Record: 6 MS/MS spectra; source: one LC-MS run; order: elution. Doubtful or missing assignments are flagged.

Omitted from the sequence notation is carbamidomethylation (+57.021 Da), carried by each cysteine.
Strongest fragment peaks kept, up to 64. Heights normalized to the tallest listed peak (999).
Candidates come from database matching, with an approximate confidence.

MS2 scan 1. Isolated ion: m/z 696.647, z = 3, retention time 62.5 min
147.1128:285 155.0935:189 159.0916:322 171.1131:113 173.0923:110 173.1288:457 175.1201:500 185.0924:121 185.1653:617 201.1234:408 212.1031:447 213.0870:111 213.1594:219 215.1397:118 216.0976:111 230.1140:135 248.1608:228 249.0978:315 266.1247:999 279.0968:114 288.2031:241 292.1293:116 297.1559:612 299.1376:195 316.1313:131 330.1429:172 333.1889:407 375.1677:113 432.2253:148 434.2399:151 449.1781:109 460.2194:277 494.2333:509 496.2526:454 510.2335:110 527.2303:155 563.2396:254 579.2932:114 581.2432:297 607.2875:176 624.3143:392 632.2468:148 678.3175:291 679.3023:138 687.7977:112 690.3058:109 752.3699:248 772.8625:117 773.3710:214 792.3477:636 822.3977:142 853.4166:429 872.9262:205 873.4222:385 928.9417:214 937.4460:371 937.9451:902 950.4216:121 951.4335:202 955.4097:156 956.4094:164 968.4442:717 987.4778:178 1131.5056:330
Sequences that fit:
#1 HQPMSPNYYDTQQYGTR isolated at M+2 0.99
Matched intensity: 39%; Cleavages seen: 10 of 16; Order not shown by the fragments: H1-Q2, P3-N7, G15-T16
Annotation: 175.1201 [y1+], 249.0978 [b2-NH3+], 266.1247 [b2+], 299.1376 [int SPN], 316.1313 [int PMS], 333.1889 [y3+], 375.1677 [int PNY], 496.2526 [y4+], 527.2303 [int PMSPN], 563.2396 [b5-H2O+], 607.2875 [y5-NH3+], 624.3143 [y5+], 690.3058 [p-NH3+++], 752.3699 [y6+], 792.3477 [b7+], 853.4166 [y7+], 955.4097 [b8+], 956.4094 [b16++], 968.4442 [y8+], 1131.5056 [y9+]

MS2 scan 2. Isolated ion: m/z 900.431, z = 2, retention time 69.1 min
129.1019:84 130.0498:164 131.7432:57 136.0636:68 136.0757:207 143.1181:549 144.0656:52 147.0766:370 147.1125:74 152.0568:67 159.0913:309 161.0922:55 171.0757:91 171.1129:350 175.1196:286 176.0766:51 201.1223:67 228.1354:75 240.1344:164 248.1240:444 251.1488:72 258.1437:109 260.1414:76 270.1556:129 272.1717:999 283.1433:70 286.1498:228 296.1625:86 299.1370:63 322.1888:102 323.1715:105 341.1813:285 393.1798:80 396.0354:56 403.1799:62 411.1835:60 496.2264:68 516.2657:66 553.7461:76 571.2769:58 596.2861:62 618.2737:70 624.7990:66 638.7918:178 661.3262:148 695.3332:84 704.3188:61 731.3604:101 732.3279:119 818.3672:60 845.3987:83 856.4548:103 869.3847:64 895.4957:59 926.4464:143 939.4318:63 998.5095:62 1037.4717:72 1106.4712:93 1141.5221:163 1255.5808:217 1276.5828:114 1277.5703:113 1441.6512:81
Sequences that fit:
#1 GISTWNSQGHAHIYTQ 0.99
Matched intensity: 53%; Cleavages seen: 11 of 15; Order not shown by the fragments: G1-I2, S7-Q8, G9-A11
Annotation: 130.0498 [y1-NH3+], 136.0757 [Y immonium], 143.1181 [a2+], 147.0766 [y1+], 159.0913 [W immonium], 171.1129 [b2+], 201.1223 [int IS], 240.1344 [b3-H2O+], 248.1240 [y2+], 251.1488 [int HI], 258.1437 [b3+], 322.1888 [int AHI], 341.1813 [b4-H2O+], 393.1798 [y3-H2O+], 403.1799 [int GHAH], 411.1835 [y3+], 571.2769 [y10++], 638.7918 [b12++], 661.3262 [y5+], 695.3332 [b13++], 926.4464 [y8+], 1037.4717 [y9-NH3+], 1141.5221 [y10+], 1255.5808 [y11+], 1276.5828 [b12+], 1441.6512 [y12+]

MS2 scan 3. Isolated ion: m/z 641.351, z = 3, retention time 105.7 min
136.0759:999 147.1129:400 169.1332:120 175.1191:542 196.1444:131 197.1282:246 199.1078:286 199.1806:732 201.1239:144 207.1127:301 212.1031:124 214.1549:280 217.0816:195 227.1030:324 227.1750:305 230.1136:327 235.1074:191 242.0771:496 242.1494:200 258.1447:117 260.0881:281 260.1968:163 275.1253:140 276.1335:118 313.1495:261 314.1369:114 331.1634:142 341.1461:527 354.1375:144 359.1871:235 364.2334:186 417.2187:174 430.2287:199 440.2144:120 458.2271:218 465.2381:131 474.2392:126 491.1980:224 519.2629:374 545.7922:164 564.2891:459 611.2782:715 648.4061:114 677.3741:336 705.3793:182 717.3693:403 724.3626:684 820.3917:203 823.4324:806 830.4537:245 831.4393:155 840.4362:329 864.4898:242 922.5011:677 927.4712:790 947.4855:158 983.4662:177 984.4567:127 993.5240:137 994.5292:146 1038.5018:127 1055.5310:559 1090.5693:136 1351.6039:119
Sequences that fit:
#1 LLHHTDIPESEFQIIK isolated at M+2 0.99
Matched intensity: 19%; Cleavages seen: 9 of 15; Order not shown by the fragments: H4-D6, S10-E11, F12-I14
Annotation: 147.1129 [y1+], 199.1806 [a2+], 227.1750 [b2+], 260.1968 [y2+], 359.1871 [b6++], 364.2334 [b3+], 545.7922 [y9++], 648.4061 [y5+], 717.3693 [b6+], 830.4537 [b7+], 864.4898 [y7+], 993.5240 [y8+], 994.5292 [y8+ iso1], 1090.5693 [y9+]

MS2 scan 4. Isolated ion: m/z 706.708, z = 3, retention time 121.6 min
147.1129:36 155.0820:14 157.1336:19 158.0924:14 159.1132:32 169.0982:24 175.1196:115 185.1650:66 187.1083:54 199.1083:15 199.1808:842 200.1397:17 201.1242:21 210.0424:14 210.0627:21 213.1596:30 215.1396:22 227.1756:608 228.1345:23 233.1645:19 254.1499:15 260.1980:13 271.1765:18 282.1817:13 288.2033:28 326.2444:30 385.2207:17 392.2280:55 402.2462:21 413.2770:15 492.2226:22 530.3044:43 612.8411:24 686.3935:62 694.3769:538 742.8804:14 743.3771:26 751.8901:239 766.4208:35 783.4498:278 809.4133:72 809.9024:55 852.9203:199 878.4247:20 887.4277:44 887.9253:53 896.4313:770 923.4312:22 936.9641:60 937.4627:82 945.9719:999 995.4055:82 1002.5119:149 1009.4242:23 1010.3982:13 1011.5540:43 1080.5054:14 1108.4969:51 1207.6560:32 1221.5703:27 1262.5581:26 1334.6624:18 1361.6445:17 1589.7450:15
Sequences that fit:
#1 LLVSSDDYGRDLPGVQNLR isolated at M+1 0.99
Matched intensity: 91%; Cleavages seen: 15 of 18; Order not shown by the fragments: S5-D6, G9-R10, G14-V15
Annotation: 155.0820 [int PG], 158.0924 [y1-NH3+], 159.1132 [int VS-CO], 169.0982 [int VS-H2O], 175.1196 [y1+], 185.1650 [int LV-CO], 187.1083 [int VS], 199.1808 [a2+], 200.1397 [int VQ-CO], 213.1596 [int LV], 227.1756 [b2+], 228.1345 [int VQ], 254.1499 [int PGV], 271.1765 [y2-NH3+], 288.2033 [y2+], 326.2444 [b3+], 385.2207 [y3-NH3+], 392.2280 [y7++], 402.2462 [y3+], 413.2770 [b4+], 492.2226 [int DYGR], 530.3044 [y4+], 612.8411 [y11++], 686.3935 [y6+], 694.3769 [y12++], 742.8804 [y13-H2O++], 743.3771 [y13-NH3++], 751.8901 [y13++], 766.4208 [y7-NH3+], 783.4498 [y7+], 852.9203 [y15++], 887.4277 [y16-H2O++], 887.9253 [y16-NH3++], 896.4313 [y16++], 936.9641 [y17-H2O++], 937.4627 [y17-NH3++], 945.9719 [y17++], 1002.5119 [y18++], 1011.5540 [y9+], 1207.6560 [y11-NH3+], 1221.5703 [b11+], 1334.6624 [b12+]

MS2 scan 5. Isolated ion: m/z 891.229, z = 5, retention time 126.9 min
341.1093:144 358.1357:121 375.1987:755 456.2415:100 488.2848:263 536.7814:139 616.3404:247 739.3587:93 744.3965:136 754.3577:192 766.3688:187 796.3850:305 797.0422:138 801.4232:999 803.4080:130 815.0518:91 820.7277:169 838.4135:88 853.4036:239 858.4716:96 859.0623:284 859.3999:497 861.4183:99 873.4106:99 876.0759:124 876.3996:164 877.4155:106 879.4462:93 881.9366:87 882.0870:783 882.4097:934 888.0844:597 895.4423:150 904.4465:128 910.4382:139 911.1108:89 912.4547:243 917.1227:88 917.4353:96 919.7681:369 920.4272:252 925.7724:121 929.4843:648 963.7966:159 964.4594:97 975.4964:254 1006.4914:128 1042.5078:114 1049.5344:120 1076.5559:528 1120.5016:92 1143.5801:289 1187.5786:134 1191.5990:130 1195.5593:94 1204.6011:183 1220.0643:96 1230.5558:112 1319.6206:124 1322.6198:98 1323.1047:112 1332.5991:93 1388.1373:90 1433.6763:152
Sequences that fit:
#1 HSLLEADIVAHQDRVGEM(ox)NEQADSLLENDQFQGQQIAER isolated at M+2 0.80
Annotation: 358.1357 [int NDQ], 375.1987 [y3+], 456.2415 [y8-H2O++], 488.2848 [y4+], 616.3404 [y5+], 744.3965 [y6+], 754.3577 [b20+++], 766.3688 [b7+], 797.0422 [b21+++], 801.4232 [y7+], 820.7277 [b22+++], 838.4135 [y14++], 859.0623 [b23+++], 859.3999 [b23+++ iso1], 879.4462 [b8+], 888.0844 [b24+++], 912.4547 [y8-NH3+], 925.7724 [b25+++], 929.4843 [y8+], 1006.4914 [b27+++], 1076.5559 [y9+], 1187.5786 [y10-NH3+], 1204.6011 [y10+], 1319.6206 [y11+], 1322.6198 [b24-H2O++], 1323.1047 [b24-NH3++], 1388.1373 [b25++], 1433.6763 [y12+]

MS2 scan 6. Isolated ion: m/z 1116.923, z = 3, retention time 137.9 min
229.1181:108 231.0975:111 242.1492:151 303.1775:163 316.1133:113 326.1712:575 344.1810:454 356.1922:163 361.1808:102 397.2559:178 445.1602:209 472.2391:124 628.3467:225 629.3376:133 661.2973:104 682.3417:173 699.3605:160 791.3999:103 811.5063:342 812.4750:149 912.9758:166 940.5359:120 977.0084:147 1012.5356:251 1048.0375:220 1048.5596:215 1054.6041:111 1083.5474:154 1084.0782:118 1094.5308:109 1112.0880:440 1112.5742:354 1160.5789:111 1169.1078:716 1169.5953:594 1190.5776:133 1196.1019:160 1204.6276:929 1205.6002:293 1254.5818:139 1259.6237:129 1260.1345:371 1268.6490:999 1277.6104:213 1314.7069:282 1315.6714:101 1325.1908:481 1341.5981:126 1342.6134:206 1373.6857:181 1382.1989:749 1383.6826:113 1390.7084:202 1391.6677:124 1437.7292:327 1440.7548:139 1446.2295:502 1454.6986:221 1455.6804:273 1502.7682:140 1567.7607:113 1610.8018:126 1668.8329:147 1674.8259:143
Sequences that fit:
#1 ITEIQNLQANGAAAQRPEQPNYEPELLALR isolated at M+1 0.99
Matched intensity: 65%; Cleavages seen: 17 of 29; Order not shown by the fragments: I1-E3, P17-Q19, P20-Y22, P24-R30
Annotation: 231.0975 [int TE], 242.1492 [int IQ], 326.1712 [b3-H2O+], 344.1810 [b3+], 356.1922 [int IQN], 397.2559 [y7-H2O++], 472.2391 [int TEIQ], 682.3417 [b6-NH3+], 699.3605 [b6+], 811.5063 [y7+], 912.9758 [y15++], 940.5359 [y8+], 977.0084 [y16++], 1012.5356 [y17++], 1048.0375 [y18++], 1083.5474 [y19++], 1112.0880 [y20++], 1160.5789 [y21-NH3++], 1169.1078 [y21++], 1196.1019 [b22-NH3++], 1204.6276 [y22++], 1259.6237 [y23-H2O++], 1260.1345 [b23-H2O++], 1268.6490 [y23++], 1314.7069 [y11+], 1325.1908 [y24++], 1373.6857 [y25-NH3++], 1382.1989 [y25++], 1437.7292 [y26-NH3++], 1446.2295 [y26++], 1502.7682 [y27++], 1668.8329 [y14+]

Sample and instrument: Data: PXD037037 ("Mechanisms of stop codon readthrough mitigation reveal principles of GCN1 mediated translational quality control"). Species listed for the study: Caenorhabditis elegans and Homo sapiens. The peptides result from digestion with trypsin. The spectra come from Q Exactive HF, and fragmentation was by HCD.